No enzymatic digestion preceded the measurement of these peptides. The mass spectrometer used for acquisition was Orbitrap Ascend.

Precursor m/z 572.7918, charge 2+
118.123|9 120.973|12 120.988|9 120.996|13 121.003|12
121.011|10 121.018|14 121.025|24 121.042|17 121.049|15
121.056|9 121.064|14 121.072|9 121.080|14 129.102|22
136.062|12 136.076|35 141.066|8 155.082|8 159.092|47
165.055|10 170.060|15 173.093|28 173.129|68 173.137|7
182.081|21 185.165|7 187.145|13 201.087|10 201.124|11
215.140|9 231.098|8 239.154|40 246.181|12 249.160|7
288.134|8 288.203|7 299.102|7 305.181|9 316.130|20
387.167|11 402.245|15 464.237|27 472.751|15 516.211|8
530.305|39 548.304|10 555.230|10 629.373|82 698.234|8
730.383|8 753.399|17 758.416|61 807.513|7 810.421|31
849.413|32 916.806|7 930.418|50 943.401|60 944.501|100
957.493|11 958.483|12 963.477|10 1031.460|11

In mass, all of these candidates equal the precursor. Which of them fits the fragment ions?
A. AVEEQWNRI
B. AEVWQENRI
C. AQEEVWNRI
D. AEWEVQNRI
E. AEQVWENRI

Pick D, AEWEVQNRI. The b and y ion matches total 2 for A, 5 for B, 2 for C, 10 for D and 5 for E.

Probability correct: 99%
Ion assignments:
159.092 imm. W
173.093 a2
201.087 b2
288.203 y2
387.167 b3
402.245 y3
464.237 y7-NH3(2+)
472.751 y7(2+)
516.211 b4
530.305 y4
629.373 y5
758.416 y6
944.501 y7